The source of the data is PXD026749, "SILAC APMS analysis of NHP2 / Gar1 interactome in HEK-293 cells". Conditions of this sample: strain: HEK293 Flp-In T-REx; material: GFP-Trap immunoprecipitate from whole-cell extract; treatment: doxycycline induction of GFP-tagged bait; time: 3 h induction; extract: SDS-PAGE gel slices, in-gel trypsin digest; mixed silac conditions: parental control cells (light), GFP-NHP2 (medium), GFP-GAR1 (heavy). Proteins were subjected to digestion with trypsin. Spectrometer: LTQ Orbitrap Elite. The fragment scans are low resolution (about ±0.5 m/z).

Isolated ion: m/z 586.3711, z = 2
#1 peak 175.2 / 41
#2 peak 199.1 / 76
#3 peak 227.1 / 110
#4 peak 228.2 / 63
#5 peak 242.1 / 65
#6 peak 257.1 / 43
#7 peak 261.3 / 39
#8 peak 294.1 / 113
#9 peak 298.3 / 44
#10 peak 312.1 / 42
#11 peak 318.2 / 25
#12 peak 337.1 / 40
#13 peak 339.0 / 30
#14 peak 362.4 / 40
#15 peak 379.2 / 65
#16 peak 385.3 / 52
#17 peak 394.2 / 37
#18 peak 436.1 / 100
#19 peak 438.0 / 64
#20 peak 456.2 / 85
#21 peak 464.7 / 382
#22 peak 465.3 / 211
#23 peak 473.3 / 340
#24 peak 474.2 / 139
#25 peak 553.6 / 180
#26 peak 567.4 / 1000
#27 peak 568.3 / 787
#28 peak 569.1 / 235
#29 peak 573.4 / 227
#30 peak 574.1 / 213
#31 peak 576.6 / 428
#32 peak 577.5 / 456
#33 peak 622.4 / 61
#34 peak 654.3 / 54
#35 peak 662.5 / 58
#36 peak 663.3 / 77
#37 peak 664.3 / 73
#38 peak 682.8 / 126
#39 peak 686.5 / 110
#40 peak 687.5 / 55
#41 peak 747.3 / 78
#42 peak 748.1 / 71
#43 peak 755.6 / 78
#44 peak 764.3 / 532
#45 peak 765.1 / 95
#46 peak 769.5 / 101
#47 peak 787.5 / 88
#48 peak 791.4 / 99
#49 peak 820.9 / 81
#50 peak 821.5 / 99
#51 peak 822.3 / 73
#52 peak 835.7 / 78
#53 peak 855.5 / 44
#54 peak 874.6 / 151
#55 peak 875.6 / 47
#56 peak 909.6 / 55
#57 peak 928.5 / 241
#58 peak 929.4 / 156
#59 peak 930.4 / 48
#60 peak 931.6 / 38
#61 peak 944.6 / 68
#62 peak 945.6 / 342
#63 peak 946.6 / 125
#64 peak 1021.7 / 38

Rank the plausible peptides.
LLASTLVHSVK(+4.03) (99%)

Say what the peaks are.
y(3)+ (337.1), y(5)+ (573.4), y(6)+ (686.5), y(7)+ (787.5), y(8)+ (874.6), y(8)++ (438.0), y(9)+ (945.6), y(9)++ (473.3), b(2)+ (227.1), b(3)+ (298.3), b(4)+ (385.3), b(10)+ (1021.7), y(7)-H2O+ (769.5), precursor-H2O++ (577.5), y(6)+ iso1 (687.5), y(8)+ iso1 (875.6), y(9)+ iso1 (946.6)

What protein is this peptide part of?
Bcl-2-associated transcription factor 1 (BCLAF1, Q9NYF8), residues 570 to 580.

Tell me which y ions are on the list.
y3, y5, y6, y7, y8 and y9.

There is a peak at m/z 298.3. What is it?
m/z 298.3: b(3)+, the first 3 residues (LLA), charge 1+.